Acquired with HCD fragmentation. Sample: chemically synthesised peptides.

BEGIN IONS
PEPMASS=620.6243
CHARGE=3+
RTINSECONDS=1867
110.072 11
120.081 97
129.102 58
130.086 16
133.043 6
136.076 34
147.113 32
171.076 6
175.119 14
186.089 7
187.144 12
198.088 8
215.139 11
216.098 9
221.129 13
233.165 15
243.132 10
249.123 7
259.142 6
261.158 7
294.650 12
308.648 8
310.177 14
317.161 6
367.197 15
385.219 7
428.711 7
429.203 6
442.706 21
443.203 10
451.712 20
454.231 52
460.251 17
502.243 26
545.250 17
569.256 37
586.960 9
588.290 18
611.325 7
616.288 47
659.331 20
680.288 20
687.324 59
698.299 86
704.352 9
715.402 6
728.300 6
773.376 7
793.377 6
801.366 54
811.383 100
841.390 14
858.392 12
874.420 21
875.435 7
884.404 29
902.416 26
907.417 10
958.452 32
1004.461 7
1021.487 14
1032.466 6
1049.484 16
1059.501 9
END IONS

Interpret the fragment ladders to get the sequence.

Given a precursor m/z of 620.6243 and a charge of 3+, the neutral mass equals 1858.851 Da.

y series, read from the C-terminus, starting from water plus a proton (19.018):
y1 147.113: +128.095 = K
y2 310.177: +163.064 = Y
y3 367.197: +57.020 = G
y4 454.231: +87.034 = S
y5 569.256: +115.025 = D
y6 698.299: +129.043 = E
y7 811.383: +113.084 = L/I
y8 958.452: +147.069 = F
y9 1059.501: +101.049 = T
From the final y ion to the full peptide (MH+): 800.36 = a gap, left open

b ladder, read from the N-terminal end, beginning with a proton (1.007):
b ion 385.219: +384.212 = a gap, left open
b ion 545.250: +160.031 = C(+57.02)
b ion 616.288: +71.038 = A
b ion 687.324: +71.036 = A
b ion 801.366: +114.042 = N
b ion 902.416: +101.050 = T
b ion 1049.484: +147.068 = F

What the steps support is {384.212}C(cam)AANTFLEDSGYK; they leave the rest open. Any L could be I.

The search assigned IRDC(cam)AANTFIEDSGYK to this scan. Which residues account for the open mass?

384.212 = IRD (calculated 384.212)
Peptide mass: 1858.852 Da (calculated).

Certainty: near certain, 99%
Peak identities:
y1 +K	147.113
y2 +Y	310.177
y3 +G	367.197
y4 +S	454.231
y5 +D	569.256
y6 +E	698.299
y7 +I	811.383
y8 +F	958.452
y9 +T	1059.501
b3 +IRD	385.219
b4 +C(cam)	545.250
b5 +A	616.288
b5++	308.648
b6 +A	687.324
b7 +N	801.366
b8 +T	902.416
b8++	451.712
b9 +F	1049.484
y1-H2O	129.102
y1-NH3	130.086
y6-H2O	680.288
y7-H2O	793.377
b8-H2O	884.404
b8-H2O++	442.706
b8-NH3++	443.203
b9-NH3	1032.466
a5	588.290
a6	659.331
a7	773.376
a8	874.420
a9	1021.487
internal-AN	186.089
internal-NT-H2O	198.088
internal-IE-CO	215.139
internal-NT	216.098
internal-TF-CO	221.129
internal-FI-CO	233.165
internal-IE	243.132
internal-TF	249.123
internal-FI	261.158
immonium F	120.081
immonium C(cam)	133.043
immonium Y	136.076